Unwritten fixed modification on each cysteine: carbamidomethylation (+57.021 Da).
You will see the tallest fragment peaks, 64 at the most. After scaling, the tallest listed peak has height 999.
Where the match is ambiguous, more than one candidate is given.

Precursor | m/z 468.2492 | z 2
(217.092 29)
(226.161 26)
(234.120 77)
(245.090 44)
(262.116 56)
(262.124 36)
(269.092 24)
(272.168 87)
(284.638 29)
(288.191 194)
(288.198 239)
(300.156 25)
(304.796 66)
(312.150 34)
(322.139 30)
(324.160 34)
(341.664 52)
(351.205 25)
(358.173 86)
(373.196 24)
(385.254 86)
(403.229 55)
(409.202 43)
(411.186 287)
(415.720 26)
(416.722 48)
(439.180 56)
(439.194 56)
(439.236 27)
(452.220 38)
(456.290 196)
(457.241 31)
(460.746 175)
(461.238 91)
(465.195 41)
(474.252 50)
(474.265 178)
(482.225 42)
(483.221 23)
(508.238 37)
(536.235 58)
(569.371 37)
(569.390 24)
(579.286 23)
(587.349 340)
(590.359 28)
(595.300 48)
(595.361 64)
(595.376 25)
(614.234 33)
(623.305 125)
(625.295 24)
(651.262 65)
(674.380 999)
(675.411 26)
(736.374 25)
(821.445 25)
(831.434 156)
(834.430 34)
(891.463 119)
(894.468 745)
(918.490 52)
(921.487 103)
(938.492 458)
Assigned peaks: [(234.12, "a2"), (245.09, "b2-NH3"), (262.12, "b2"), (288.20, "y2"), (300.16, "LAD internal"), (403.23, "y3"), (457.24, "y4-NH3"), (474.27, "y4"), (587.35, "y5"), (674.38, "y6"), (821.45, "y7")]
Putative IDs:
- NFSLADLR (prob. 99%)
Elemental formula: C41H66N12O13
Monoisotopic mass: 934.4872 Da
Bonds covered: 6 of 7
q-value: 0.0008
Protein match: Probable nicotinate-nucleotide pyrophosphorylase [carboxylating] (CCNA_03009, A0A0H3CB69)
Species: Caulobacter vibrioides
Observed mass: 934.484 Da

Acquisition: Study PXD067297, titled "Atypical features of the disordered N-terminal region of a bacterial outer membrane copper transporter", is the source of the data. The sample comes from Caulobacter vibrioides NA1000. Recorded for this sample: strain: NA1000; medium: PYE. The protein sample was treated with trypsin for digestion. MS used: timsTOF Pro.